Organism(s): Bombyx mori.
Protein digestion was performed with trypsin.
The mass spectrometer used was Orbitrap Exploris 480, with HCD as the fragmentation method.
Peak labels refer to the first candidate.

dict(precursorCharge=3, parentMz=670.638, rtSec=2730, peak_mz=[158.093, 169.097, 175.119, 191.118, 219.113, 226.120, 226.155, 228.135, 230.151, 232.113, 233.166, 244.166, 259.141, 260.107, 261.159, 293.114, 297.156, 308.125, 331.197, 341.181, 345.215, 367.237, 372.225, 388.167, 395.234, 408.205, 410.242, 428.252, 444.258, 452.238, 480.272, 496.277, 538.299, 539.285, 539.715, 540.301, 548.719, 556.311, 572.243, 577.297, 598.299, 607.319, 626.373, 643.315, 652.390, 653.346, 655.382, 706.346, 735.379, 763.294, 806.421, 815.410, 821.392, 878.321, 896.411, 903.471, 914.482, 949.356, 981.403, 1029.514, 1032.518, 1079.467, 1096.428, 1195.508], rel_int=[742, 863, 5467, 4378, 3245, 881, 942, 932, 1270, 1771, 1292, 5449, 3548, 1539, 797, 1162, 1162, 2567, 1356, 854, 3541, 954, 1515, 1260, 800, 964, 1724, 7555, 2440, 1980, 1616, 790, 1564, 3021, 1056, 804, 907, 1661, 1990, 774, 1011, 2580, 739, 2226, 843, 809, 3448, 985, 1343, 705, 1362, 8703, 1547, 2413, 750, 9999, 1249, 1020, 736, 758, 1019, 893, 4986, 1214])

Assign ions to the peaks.
244.166 (y2), 331.197 (y3), 428.252 (y4), 556.311 (y5), 655.382 (y6), 815.410 (y7), 408.205 (y7^2), 914.482 (y8), 1029.514 (y9), 896.411 (y15^2), 219.113 (b2), 577.297 (b5), 706.346 (b6), 981.403 (b8), 1096.428 (b9), 548.719 (b9^2), 1195.508 (b10), 226.155 (y2-18), 410.242 (y4-18), 538.299 (y5-18), 539.285 (y5-17), 539.715 (b9-18^2), 191.118 (a2), 226.120 (int. QP), 228.135 (int. VQ), 230.151 (int. TK), 232.113 (int. VC[+57.0215]-28), 260.107 (int. VC[+57.0215]), 388.167 (int. C[+57.0215]VQ)

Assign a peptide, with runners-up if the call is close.
1) FATKEEC[+57.0215]DDVC[+57.0215]VQPSPK (confident, 99%)